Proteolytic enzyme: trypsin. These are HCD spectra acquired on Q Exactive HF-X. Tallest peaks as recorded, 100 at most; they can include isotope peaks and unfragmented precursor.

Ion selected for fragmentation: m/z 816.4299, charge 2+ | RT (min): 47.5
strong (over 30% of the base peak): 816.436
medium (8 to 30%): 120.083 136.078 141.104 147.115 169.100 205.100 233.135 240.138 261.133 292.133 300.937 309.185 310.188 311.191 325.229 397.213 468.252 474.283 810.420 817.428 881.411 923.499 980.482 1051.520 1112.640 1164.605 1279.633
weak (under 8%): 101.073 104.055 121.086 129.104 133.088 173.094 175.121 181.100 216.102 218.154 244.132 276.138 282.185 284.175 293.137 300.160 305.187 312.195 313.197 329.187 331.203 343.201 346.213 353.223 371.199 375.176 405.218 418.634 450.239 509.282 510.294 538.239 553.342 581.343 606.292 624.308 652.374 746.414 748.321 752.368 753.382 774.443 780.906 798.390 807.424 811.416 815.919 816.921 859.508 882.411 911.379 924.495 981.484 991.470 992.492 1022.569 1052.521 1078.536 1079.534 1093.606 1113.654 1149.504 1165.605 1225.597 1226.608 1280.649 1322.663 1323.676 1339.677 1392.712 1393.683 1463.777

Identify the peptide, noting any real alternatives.
APALDLAVEQDYQAK
Posterior probability: 0.99

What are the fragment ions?
240.138 -> b3, 1051.520 -> y9, 169.100 -> b2, 980.482 -> y8, 397.213 -> internal PALD, 1279.633 -> y11, 468.252 -> b5, 881.411 -> y7, 136.078 -> immonium Y, 141.104 -> a2, 1164.605 -> y10, 147.115 -> y1, 325.229 -> a4, 282.185 -> internal PAL, 353.223 -> b4, 581.343 -> b6, 509.282 -> y4, 129.104 -> y1-H2O, 752.368 -> y6, 1392.712 -> y12, 1052.521 -> y9 isotope, 652.374 -> b7, 218.154 -> y2, 981.484 -> y8 isotope, 1165.605 -> y10 isotope, 780.906 -> y14++, 807.424 -> parent-H2O++, 553.342 -> a6, 300.160 -> internal ALD, 624.308 -> y5, 882.411 -> y7 isotope, 346.213 -> y3, 606.292 -> y5-H2O, 101.073 -> immonium Q, 450.239 -> b5-H2O, 329.187 -> y3-NH3